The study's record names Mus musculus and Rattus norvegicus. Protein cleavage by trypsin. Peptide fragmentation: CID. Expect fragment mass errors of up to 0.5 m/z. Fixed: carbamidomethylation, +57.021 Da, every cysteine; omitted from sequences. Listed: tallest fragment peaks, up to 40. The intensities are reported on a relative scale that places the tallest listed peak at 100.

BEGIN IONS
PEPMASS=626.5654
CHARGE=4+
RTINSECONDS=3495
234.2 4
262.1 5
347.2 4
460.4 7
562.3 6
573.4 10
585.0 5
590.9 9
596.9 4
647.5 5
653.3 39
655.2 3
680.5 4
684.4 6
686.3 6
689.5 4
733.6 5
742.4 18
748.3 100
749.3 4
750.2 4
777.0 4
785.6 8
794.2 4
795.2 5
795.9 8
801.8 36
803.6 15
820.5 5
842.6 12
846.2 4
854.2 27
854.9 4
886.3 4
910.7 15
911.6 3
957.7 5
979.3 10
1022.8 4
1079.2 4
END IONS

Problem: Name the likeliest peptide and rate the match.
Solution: TCWVHITLDRDTANSCLIISK
Match confidence: very high

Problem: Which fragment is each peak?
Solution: [(262.1, "b2"), (347.2, "y3"), (460.4, "y4"), (573.4, "y5"), (590.9, "b15^3"), (653.3, "y17^3"), (684.4, "b5"), (689.5, "y12^2"), (733.6, "y6"), (742.4, "y19-H2O^3 or y19-NH3^3"), (748.3, "y19^3"), (785.6, "b13^2"), (795.9, "y20-NH3^3 or y20-H2O^3"), (801.8, "y20^3"), (803.6, "y14^2"), (820.5, "y7"), (842.6, "b14^2"), (854.2, "y15^2"), (910.7, "y16^2"), (979.3, "y17^2"), (1079.2, "b18^2")]

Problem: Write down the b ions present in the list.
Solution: b2, b5, b13, b14, b15 and b18.